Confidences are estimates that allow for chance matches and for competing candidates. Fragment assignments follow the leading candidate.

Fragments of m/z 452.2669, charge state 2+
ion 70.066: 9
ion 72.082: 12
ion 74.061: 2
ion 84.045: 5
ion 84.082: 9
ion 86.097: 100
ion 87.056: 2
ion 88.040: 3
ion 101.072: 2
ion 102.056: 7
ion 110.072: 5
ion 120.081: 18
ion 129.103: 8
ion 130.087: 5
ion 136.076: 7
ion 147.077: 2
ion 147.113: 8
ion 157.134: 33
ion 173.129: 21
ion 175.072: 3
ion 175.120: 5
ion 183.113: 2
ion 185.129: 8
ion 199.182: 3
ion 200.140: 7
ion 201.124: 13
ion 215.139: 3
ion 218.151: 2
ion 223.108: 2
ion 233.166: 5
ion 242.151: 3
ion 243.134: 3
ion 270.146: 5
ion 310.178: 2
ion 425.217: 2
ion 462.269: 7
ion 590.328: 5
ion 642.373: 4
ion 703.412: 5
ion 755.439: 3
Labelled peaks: {"84.045": "imm. Q-NH3", "86.097": "imm. L/I", "101.072": "imm. Q", "173.129": "a2", "175.120": "y1", "183.113": "b2-H2O", "201.124": "b2", "242.151": "internal LQ", "462.269": "y4", "590.328": "y5", "703.412": "y6"}
Ranked matches: {"SLLQSLSR": 0.99}
Elemental formula: C38H70N12O13
Theoretical neutral mass: 902.5185 Da
Mass error: +0.8 ppm
Explained intensity: 48%
Bonds covered: 4 of 7
Order taken from the database: S1-L2, S5-S7

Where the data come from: The sample derives from Homo sapiens. Recorded for this sample: time: 7 h; method: label-free. Protein cleavage by trypsin. Precursor fragmentation: HCD.